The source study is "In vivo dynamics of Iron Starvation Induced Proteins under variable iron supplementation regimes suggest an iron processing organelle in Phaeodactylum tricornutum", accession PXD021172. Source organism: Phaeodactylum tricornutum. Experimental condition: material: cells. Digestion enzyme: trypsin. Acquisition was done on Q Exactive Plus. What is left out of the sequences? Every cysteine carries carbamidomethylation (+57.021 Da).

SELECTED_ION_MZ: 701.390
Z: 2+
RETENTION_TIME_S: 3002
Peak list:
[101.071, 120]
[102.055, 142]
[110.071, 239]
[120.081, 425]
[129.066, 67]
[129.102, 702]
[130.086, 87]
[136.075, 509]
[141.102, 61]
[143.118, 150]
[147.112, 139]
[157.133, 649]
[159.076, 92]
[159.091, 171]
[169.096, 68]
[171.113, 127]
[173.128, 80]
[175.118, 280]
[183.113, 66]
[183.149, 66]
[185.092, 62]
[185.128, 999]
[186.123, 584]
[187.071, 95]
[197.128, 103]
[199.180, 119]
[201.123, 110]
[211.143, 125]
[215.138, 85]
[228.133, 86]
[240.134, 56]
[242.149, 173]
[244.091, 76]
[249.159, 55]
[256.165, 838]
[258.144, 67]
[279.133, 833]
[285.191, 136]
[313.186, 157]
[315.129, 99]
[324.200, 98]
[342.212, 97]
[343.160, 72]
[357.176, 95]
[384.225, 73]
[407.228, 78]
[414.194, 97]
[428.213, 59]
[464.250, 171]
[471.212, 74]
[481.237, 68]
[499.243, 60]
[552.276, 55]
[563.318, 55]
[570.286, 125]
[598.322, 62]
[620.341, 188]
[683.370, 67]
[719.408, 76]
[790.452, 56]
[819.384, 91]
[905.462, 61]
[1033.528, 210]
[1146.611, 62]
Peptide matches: {"ALALGADAVGVGKPY": "99%"}
Modified residues: none | Share of listed intensity explained: 62% | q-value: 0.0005 | From protein: FMN hydroxy acid dehydrogenase domain-containing protein (PTTT1_LOCUS47036, A0A8J9SF58) | Residues: 296-310 | Taxon: Phaeodactylum tricornutum | Specificity: one end was not made by the enzyme
Ion assignments:
101.071 int. GA-28
129.066 int. GA
136.075 immonium Y
143.118 int. LG-28
157.133 a2
159.076 int. AD-28
171.113 int. LG
185.128 b2
186.123 int. GK
187.071 int. AD
228.133 int. AVG
242.149 int. ALG
244.091 int. GAD
256.165 b3
279.133 y2
285.191 int. VGK
313.186 int. ALGA
315.129 int. GADA
342.212 int. GVGK
343.160 int. DAVG
357.176 int. LGAD
407.228 y3
464.250 y4
563.318 y5
620.341 y6
683.370 b8
719.408 y7
905.462 y9
1033.528 y11
1146.611 y12